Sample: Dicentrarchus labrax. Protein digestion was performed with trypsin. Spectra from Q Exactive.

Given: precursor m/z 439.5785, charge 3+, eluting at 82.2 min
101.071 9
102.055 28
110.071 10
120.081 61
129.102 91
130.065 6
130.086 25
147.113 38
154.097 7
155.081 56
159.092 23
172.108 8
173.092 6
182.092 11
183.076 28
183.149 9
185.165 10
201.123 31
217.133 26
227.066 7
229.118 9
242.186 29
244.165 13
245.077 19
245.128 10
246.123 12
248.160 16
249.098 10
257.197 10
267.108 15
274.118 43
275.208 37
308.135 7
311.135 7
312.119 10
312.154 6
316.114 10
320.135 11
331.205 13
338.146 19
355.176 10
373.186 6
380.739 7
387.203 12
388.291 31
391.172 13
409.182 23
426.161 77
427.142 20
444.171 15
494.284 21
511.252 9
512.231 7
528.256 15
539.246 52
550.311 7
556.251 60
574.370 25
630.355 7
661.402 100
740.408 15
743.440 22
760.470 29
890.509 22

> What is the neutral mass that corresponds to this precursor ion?
First m/z − 1.00728, then × 3: 1315.714 Da.

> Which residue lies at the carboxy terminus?
K = lysine.

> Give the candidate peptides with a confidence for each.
{"QAEDIVSWLKK": 0.99}

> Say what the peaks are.
101.071 is a1, 102.055 is imm(E), 129.102 is y1-H2O, 130.086 is y1-NH3, 147.113 is y1, 159.092 is imm(W), 172.108 is a2, 182.092 is b2-H2O, 183.076 is b2-NH3, 201.123 is internal-DI-CO, 227.066 is internal-ED-H2O, 229.118 is internal-DI, 242.186 is internal-LK, 245.077 is internal-ED, 246.123 is internal-SW-CO, 257.197 is y2-H2O, 274.118 is internal-SW, 275.208 is y2, 311.135 is b3-H2O, 312.119 is b3-NH3, 316.114 is internal-AED, 331.205 is y5(2+), 355.176 is internal-VSW-H2O, 373.186 is internal-VSW, 380.739 is y6(2+), 387.203 is internal-SWL, 388.291 is y3, 426.161 is b4-H2O, 427.142 is b4-NH3, 444.171 is b4, 539.246 is b5-H2O, 550.311 is y9-H2O(2+), 574.370 is y4, 661.402 is y5, 743.440 is y6-NH3, 760.470 is y6
Another precursor seems to contribute: EHAAFPLPFIRPETK/4 at m/z 438.99, with 248.160 is y2, 267.108 is b2, 338.146 is b3, 409.182 is b4, 556.251 is b5, 630.355 is y5, 890.509 is y7